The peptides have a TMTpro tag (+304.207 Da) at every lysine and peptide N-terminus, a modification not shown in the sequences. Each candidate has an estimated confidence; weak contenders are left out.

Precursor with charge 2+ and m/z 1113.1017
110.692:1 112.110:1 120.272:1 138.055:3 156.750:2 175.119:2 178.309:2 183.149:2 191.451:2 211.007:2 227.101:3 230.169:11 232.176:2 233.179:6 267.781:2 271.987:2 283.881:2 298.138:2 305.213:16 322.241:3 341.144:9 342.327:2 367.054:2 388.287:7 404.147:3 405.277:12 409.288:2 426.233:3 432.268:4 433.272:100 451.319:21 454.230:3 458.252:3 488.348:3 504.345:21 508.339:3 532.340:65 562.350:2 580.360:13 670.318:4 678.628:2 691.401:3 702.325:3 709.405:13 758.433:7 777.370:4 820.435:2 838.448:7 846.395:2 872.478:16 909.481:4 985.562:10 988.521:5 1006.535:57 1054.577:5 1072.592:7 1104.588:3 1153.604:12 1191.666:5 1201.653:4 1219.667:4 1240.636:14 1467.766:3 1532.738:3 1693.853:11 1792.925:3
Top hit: QVPENISFPAEEEK (prob. 0.99)
Molecular formula: C87[13C]14H159N19[15N]4O32 | Theoretical neutral mass: 2224.1873 Da | Explained intensity: 82% | Bond coverage: 12 of 13 | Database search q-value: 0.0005 | Source protein: Isoleucine--tRNA ligase, cytoplasmic (Iars1, Q8BU30) | Neutral mass: 2224.189 Da
Matched peaks:
b1: 433.272
b2: 532.340
y6: 1006.535
a2: 504.345
y1: 451.319
b5: 872.478
tag ion: 305.213
y8: 1240.636
y3: 709.405
y2: 580.360
y7: 1153.604
a1: 405.277
y12: 1693.853
b6: 985.562
internal PEN: 341.144
b7: 1072.592
y4: 838.448
b4: 758.433
a8: 1191.666
b7-H2O: 1054.577
y6-H2O: 988.521
b8-H2O: 1201.653
y5: 909.481
b8: 1219.667
p-NH3(2+): 1104.588
y13: 1792.925
internal PENI: 454.230
y10: 1467.766
internal PE: 227.101
y2-H2O: 562.350
y4-H2O: 820.435
internal PAE: 298.138

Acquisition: The analysed material came from Mus musculus. Experimental condition: strain: C57BL/6J; genotype: wild type; mixed in run: ages 6, 15, 24 and 30 months. The peptides come from proteins digested with trypsin. Analysis was carried out on Orbitrap Fusion Lumos.